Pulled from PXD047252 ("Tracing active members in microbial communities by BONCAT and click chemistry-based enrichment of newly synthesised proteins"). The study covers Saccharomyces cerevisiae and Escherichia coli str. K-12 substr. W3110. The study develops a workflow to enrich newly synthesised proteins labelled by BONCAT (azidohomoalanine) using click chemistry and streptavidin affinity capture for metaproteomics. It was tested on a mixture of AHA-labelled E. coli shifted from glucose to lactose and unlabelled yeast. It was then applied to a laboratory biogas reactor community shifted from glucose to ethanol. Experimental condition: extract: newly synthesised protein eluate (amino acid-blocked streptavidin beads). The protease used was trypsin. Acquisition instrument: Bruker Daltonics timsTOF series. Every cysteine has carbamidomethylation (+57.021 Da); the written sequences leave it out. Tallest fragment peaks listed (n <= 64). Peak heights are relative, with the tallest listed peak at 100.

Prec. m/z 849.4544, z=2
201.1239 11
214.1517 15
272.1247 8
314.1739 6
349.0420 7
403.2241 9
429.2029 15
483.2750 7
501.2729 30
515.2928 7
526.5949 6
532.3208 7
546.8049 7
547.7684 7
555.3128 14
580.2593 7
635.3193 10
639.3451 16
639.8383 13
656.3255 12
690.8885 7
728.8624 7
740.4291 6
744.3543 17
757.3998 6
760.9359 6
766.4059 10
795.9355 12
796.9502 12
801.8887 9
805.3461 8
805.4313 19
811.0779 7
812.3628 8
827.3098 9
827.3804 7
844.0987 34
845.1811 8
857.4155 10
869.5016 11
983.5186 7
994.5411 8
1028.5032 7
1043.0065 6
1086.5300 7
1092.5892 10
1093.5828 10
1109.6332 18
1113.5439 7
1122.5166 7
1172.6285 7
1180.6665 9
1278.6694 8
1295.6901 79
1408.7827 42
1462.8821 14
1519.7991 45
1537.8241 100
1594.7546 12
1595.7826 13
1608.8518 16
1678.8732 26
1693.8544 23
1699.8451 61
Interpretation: QIALALRDEVADLEAA [65%]
Measured neutral mass: 1696.894 Da
Interpreted peaks:
m/z 403.2241: y4
m/z 1109.6332: b10
m/z 555.3128: b10++
m/z 1180.6665: b11 +A
m/z 1295.6901: b12 +D
m/z 1408.7827: b13 +L
m/z 1537.8241: b14 +E
m/z 1608.8518: b15 +A
m/z 272.1247: y3-H2O
m/z 1092.5892: b10-NH3
m/z 546.8049: b10-NH3++
m/z 1278.6694: b12-NH3
m/z 639.3451: b12-H2O++
m/z 639.8383: b12-NH3++
m/z 1519.7991: b14-H2O
m/z 795.9355: b15-H2O++
m/z 214.1517: a2